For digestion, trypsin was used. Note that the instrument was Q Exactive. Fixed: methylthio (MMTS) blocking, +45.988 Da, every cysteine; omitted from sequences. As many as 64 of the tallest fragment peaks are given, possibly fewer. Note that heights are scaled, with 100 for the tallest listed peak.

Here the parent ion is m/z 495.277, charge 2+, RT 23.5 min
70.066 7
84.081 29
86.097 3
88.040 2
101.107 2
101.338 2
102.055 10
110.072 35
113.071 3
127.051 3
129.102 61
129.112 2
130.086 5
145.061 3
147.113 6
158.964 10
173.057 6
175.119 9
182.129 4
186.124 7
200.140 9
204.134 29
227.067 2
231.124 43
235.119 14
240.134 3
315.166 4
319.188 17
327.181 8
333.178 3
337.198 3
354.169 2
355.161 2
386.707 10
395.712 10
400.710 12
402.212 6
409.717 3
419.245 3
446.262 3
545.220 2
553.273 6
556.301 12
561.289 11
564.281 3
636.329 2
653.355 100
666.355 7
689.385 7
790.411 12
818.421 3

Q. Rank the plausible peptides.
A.
- AKHPHLMR (confidence 99%)

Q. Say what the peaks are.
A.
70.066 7 imm(P)
84.081 29 imm(K-NH3)
86.097 3 imm(L/I)
88.040 2 n/a
101.107 2 imm(K)
101.338 2 n/a
102.055 10 n/a
110.072 35 imm(H)
113.071 3 n/a
127.051 3 n/a
129.102 61 n/a
129.112 2 imm(R)
130.086 5 n/a
145.061 3 n/a
147.113 6 n/a
158.964 10 n/a
173.057 6 n/a
175.119 9 y1
182.129 4 b2-H2O
186.124 7 n/a
200.140 9 b2
204.134 29 n/a
227.067 2 n/a
231.124 43 n/a
235.119 14 internal HP
240.134 3 n/a
315.166 4 n/a
319.188 17 b3-H2O
327.181 8 y5 2+
333.178 3 n/a
337.198 3 b3
354.169 2 n/a
355.161 2 n/a
386.707 10 n/a
395.712 10 y6 2+
400.710 12 n/a
402.212 6 y3-NH3
409.717 3 n/a
419.245 3 y3
446.262 3 n/a
545.220 2 n/a
553.273 6 n/a
556.301 12 y4
561.289 11 n/a
564.281 3 n/a
636.329 2 y5-NH3
653.355 100 y5
666.355 7 n/a
689.385 7 n/a
790.411 12 y6
818.421 3 n/a
Probably mixed in: GDEKDLEGK, charge 2, m/z 495.74; its peaks: y1 147.113, b2 173.057, y2 204.134, y3 333.178, y4 446.262, b5 545.220, y5 561.289, y6 689.385, y7 818.421